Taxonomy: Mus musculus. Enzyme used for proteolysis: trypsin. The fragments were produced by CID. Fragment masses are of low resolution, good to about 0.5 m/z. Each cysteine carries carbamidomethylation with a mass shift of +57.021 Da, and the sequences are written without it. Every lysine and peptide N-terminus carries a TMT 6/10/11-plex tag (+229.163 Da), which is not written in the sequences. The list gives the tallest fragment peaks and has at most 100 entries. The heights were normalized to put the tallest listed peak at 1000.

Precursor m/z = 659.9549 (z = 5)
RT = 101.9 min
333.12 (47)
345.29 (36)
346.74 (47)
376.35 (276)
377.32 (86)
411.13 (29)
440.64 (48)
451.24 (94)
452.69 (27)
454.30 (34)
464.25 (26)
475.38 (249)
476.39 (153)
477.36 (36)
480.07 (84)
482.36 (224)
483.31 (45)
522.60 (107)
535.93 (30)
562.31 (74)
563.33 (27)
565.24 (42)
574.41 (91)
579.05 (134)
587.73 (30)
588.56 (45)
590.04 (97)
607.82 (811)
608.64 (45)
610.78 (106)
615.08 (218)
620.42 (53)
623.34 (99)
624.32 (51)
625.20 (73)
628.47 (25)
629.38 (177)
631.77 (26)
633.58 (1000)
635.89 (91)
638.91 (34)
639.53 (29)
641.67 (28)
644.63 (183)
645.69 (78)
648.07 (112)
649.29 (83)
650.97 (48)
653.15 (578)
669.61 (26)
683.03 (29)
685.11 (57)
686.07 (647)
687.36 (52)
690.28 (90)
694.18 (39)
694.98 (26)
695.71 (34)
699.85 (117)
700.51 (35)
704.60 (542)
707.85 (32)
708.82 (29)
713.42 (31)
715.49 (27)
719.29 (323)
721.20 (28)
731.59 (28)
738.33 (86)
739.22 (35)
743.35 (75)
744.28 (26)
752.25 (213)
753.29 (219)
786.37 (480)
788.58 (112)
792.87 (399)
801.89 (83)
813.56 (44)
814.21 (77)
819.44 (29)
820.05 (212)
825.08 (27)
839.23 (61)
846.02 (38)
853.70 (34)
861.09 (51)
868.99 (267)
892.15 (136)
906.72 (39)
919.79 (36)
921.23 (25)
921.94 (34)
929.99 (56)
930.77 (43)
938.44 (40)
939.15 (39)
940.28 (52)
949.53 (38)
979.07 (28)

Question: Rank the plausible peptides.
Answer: DHPLMDRPVFPADGRPLLVTTDTAYLR
Estimated probability: 99%

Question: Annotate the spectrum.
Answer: 451.24 = y3 +YLR | 522.60 = y4 +A | 623.34 = y5 +T | 738.33 = y6 +D | 633.58 = y11^2+ | 788.58 = y14^2+ +GRP | 868.99 = y23^3+ | 345.29 = b1 +D | 482.36 = b2 +H | 938.44 = b6 | 719.29 = b10^2+ | 753.29 = b18^3+ | 786.37 = b19^3+ +V | 820.05 = b20^3+ +T | 892.15 = b22^3+ +TD | 483.31 = b2 M+1 | 624.32 = y5 M+1 | 739.22 = y6 M+1

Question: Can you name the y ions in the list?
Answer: y3, y4, y5, y6, y11, y14 and y23.

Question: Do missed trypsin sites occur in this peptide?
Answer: No.